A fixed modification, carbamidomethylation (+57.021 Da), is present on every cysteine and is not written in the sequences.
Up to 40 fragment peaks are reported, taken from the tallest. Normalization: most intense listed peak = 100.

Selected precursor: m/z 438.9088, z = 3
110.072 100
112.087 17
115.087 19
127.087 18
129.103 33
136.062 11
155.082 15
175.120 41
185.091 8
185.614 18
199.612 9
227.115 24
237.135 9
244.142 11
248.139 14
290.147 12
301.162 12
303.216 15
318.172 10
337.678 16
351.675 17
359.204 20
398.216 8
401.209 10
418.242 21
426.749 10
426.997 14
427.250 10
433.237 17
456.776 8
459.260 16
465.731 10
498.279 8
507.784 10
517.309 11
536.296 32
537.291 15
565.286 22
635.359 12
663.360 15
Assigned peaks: 110.072 -> immonium H, 175.120 -> y1, 536.296 -> y10++, 227.115 -> b2-NH3, 359.204 -> y3, 127.087 -> internal GP-CO, 112.087 -> immonium R-NH3, 433.237 -> p-NH3+++, 459.260 -> y8++, 155.082 -> internal GP, 663.360 -> b7, 248.139 -> b5++, 301.162 -> b3, 244.142 -> b2, 507.784 -> y9++, 318.172 -> y5-NH3++, 199.612 -> b4++, 498.279 -> y4-NH3, 185.091 -> internal PS, 398.216 -> b4
Proposed peptide: SRGPPPAHRPSR
Reliability: very high, 99%
Chemical formula: C55H91N23O15 | Bond coverage: 7 of 11 | Protein: Pal1-domain-containing protein (NCU00687, Q7SHW7) | Organism: Neurospora crassa | Precursor neutral mass: 1313.705 Da | Residues the ladder does not order: S1-R2, P6-A7, H8-R9, P10-S11

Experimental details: Sample from Neurospora crassa. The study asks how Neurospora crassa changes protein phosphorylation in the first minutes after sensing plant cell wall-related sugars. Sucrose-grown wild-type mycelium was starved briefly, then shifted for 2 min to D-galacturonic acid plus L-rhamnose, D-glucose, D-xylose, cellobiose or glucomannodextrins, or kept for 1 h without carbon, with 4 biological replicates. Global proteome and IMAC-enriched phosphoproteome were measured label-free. Sample conditions: strain: FGSC 2489; genotype: wild type; medium: Vogel's salts, pre-grown on 2% sucrose; treatment: D-xylose; dose: 2 mM; time: 2 minute. The sample was digested using trypsin. Instrument used: Q Exactive.